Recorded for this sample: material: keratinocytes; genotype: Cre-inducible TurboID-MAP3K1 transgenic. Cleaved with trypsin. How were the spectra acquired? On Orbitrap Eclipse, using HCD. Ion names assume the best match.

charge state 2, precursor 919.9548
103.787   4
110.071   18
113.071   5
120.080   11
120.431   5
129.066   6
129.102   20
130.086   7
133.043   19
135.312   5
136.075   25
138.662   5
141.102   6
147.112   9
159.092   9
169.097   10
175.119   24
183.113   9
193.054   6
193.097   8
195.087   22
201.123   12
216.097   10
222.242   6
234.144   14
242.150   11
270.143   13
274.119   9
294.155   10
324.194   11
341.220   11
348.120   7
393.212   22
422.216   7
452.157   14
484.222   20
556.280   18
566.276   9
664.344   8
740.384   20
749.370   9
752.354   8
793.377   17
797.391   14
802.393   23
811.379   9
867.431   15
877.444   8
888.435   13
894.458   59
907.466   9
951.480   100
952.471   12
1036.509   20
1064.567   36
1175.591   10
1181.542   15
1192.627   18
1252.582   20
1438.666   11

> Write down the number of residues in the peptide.
16 amino acid residues.

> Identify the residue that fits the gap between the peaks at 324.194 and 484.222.
With a residue mass of 160.031, cysteine (C) with carbamidomethylation matches the gap of 160.028.

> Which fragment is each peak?
175.119 y1 | 740.384 y6 | 894.458 y8 | 951.480 y9 | 1064.567 y10 | 1192.627 y11 | 324.194 b3 | 484.222 b4 | 888.435 b7 | 877.444 y8-NH3 | 1175.591 y11-NH3 | 193.097 b2-H2O | 183.113 a2 | 242.150 internal QL | 452.157 internal C[Carbamidomethyl]YQ | 566.276 internal PGPWQ | 133.043 imm(C(cam)) | 136.075 imm(Y) | 159.092 imm(W)

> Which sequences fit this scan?
[Gln->pyro-Glu]-QVLC[Carbamidomethyl]YQLGPGPGPWQR
Probability: 99%
Runners-up: n/a

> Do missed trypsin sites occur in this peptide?
No site was missed.

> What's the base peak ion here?
m/z 951.480, ion y9, the last 9 residues (GPGPGPWQR), charge 1+.

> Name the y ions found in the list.
y1, y6, y8, y9, y10 and y11.